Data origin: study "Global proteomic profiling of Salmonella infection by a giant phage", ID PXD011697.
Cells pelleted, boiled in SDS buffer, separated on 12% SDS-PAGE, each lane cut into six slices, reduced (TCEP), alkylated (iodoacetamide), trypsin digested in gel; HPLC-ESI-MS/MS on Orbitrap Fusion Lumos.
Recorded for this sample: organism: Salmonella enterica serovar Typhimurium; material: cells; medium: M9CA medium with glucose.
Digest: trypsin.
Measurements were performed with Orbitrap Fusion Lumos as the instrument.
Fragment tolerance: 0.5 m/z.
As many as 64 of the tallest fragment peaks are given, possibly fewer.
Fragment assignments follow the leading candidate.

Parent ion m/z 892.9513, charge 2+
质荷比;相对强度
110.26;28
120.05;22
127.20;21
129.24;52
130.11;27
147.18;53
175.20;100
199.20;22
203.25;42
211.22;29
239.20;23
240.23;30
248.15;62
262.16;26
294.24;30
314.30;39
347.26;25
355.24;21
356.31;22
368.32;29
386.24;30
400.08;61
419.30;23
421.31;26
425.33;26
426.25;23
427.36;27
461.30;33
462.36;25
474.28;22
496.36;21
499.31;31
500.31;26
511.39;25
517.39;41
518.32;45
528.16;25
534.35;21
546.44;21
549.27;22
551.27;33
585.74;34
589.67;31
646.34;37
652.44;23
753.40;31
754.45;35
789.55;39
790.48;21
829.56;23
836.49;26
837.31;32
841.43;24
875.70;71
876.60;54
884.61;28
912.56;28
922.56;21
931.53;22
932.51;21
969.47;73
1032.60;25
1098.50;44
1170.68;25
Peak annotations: y1+ +K (147.18), y2+ +T (248.15), y3+ +V (347.26), y4+ +N (461.30), y5+ +G (518.32), y7+ +GA (646.34), y10+ +GDI (931.53), y11+ +T (1032.60), b2+ +AM (203.25), b8+ (753.40), b6-H2O+ (499.31), b9-H2O+ (836.49), a2+ (175.20)
Ranked matches:
* AMAGSVVHTGDIGAGNVTK (confidence 99%)
Modified residues: none
Calculated monoisotopic mass: 1783.8887 Da
Backbone bonds with an ion: 9 of 18
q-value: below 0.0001
Stretches of unproven order: A1-M2, A3-H8, G10-I12, G13-A14